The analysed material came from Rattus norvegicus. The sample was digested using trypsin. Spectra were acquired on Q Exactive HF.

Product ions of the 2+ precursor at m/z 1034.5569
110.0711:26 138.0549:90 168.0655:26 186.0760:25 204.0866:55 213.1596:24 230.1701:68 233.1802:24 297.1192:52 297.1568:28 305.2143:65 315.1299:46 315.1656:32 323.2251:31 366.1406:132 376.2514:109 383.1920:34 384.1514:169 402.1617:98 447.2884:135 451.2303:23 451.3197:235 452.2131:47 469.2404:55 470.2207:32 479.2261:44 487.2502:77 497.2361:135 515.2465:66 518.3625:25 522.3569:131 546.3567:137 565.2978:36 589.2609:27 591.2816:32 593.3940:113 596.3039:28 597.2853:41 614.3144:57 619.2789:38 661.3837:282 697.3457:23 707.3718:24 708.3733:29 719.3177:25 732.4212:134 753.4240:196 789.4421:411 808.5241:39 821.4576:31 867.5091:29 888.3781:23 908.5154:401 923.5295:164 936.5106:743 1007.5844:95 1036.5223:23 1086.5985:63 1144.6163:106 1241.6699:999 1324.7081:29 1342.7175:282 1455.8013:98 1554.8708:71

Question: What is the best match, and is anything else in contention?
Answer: EANSIVITPGYGLC(cam)AAK(tmtpro)
Estimated probability: 99%

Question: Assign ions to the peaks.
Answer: b3-H2O 297.1192 | int(NSI-H2O) 297.1568 | cleaved tag 305.2143 | b3 315.1299 | int(NSI) 315.1656 | b4-H2O 384.1514 | b4 402.1617 | y1 451.3197 | a5 487.2502 | b5-H2O 497.2361 | b5 515.2465 | y2 522.3569 | y3 593.3940 | b6-H2O 596.3039 | b6-NH3 597.2853 | b6 614.3144 | y4 753.4240 | y6 923.5295 | y7 1086.5985

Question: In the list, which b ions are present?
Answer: b3, b4, b5 and b6.

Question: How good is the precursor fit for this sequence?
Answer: -0.1 ppm, based on a calculated m/z of 1034.5570.